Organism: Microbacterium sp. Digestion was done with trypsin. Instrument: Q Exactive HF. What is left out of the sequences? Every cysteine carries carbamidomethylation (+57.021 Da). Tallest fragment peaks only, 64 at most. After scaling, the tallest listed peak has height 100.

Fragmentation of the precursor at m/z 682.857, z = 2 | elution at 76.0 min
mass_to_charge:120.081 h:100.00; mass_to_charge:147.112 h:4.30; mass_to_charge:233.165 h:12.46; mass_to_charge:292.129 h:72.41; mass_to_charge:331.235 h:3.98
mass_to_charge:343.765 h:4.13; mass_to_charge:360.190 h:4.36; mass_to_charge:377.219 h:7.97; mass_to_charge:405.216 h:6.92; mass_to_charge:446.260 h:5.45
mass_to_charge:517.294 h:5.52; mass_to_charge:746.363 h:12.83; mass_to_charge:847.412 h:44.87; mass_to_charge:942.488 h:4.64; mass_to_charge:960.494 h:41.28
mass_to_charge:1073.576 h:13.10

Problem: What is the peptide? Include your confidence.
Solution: SGFILTNDADLAK
Match confidence: high, 99%
Could also be: nothing close

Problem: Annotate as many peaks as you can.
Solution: imm F = 120.081, y1 = 147.112, b3 = 292.129, y3 = 331.235, a4 = 377.219, b4 = 405.216, y4 = 446.260, y5 = 517.294, y7 = 746.363, y8 = 847.412, y9-H2O = 942.488, y9 = 960.494, y10 = 1073.576

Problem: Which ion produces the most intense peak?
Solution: m/z 120.081 corresponds to imm F, i.e. the immonium ion of phenylalanine.

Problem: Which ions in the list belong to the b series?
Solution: b3 and b4.

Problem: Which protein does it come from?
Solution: Serine hydroxymethyltransferase (NMQ05_05625, A0ACD4B882, Microbacterium maritypicum), residues 239 to 251; the same sequence is also encoded elsewhere (other genes: 1).

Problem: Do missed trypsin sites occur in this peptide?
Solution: No, none.